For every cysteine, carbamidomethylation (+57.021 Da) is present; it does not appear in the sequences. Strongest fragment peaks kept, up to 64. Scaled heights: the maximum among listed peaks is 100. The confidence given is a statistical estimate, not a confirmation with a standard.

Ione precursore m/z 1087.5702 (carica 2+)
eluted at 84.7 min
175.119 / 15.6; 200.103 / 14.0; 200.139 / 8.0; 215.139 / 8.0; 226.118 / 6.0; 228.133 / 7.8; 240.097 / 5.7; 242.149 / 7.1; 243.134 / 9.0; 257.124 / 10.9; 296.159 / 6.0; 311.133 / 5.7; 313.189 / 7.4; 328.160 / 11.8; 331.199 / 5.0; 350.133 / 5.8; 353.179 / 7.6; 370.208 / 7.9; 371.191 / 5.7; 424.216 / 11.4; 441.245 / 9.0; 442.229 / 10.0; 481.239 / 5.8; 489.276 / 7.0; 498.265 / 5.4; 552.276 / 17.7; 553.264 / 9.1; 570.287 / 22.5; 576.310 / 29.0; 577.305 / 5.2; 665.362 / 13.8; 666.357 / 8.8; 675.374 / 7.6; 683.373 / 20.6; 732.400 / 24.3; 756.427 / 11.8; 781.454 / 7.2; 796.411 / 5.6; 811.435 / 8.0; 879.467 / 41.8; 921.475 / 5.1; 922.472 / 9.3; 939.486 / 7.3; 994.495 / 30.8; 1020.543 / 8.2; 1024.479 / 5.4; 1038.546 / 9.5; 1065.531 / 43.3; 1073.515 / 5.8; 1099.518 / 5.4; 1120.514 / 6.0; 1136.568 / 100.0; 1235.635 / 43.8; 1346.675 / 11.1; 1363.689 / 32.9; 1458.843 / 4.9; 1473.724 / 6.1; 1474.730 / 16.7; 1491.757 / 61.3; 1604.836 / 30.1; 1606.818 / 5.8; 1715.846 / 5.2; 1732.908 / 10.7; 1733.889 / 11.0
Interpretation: ELAQQIQQVAADFGVSSQVR
Probability: 0.90
Modifications: none
Calculated monoisotopic mass: 2173.1127 Da
Precursor mass error: +6.0 ppm
Share of listed intensity explained: 82%
Backbone bonds with an ion: 15 of 19
Neutral mass: 2173.126 Da
Matched peaks: y1 = 175.119 | y4 = 489.276 | y5 = 576.310 | y6 = 675.374 | y7 = 732.400 | y8 = 879.467 | y9 = 994.495 | y10 = 1065.531 | y11 = 1136.568 | y12 = 1235.635 | y13 = 1363.689 | y14 = 1491.757 | y15 = 1604.836 | y16 = 1732.908 | b2 = 243.134 | b4 = 442.229 | b5 = 570.287 | b6 = 683.373 | b7 = 811.435 | b8 = 939.486 | y13-NH3 = 1346.675 | y14-NH3 = 1474.730 | b3-H2O = 296.159 | b4-H2O = 424.216 | b5-H2O = 552.276 | b5-NH3 = 553.264 | b6-H2O = 665.362 | b8-H2O = 921.475 | b9-H2O = 1020.543 | a2 = 215.139 | internal AQ = 200.103 | internal QV-CO = 200.139 | internal QV = 228.133 | internal QI = 242.149 | internal QQ = 257.124 | internal LAQ = 313.189 | internal AQQ = 328.160 | internal QQI = 370.208 | internal LAQQ = 441.245 | internal QQIQ = 498.265

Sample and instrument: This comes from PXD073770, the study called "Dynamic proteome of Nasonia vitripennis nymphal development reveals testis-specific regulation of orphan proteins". Derived from Nasonia vitripennis. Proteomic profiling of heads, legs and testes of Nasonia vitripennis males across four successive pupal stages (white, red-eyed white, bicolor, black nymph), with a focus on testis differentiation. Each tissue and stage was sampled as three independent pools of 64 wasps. Digestion protease: trypsin. Data were collected on Q Exactive HF.